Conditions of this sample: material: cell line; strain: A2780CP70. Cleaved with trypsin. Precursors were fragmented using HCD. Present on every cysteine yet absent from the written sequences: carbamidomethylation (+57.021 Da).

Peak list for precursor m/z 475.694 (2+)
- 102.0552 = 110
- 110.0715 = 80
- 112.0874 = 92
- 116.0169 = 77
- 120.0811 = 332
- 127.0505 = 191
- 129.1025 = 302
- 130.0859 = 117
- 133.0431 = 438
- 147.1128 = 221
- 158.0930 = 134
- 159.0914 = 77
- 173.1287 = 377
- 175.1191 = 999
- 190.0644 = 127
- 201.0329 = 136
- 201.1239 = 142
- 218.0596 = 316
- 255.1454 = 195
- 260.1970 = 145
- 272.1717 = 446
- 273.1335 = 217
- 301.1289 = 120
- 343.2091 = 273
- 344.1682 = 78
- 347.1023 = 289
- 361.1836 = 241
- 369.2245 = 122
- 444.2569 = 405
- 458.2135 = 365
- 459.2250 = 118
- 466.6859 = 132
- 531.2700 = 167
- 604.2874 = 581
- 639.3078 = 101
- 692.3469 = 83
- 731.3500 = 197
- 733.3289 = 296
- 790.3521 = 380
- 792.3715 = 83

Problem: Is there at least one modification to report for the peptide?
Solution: No, none.

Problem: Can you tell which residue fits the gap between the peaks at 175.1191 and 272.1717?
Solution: The two peaks differ by 97.0526; this matches proline (P), residue mass 97.0528.

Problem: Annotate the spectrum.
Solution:
* 102.0552 = immonium E
* 112.0874 = immonium R-NH3
* 133.0431 = a1
* 158.0930 = y1-NH3
* 175.1191 = y1
* 190.0644 = a2
* 218.0596 = b2
* 255.1454 = y2-NH3
* 272.1717 = y2
* 343.2091 = y3
* 347.1023 = b3
* 444.2569 = y4
* 466.6859 = precursor-H2O^2
* 604.2874 = y5
* 733.3289 = y6
* 790.3521 = y7

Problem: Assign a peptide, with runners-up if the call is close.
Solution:
* CGECTAPR (99%)

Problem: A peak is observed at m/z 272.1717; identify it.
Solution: Peak at m/z 272.1717, assigned y2: the last 2 residues (PR), charge 1+.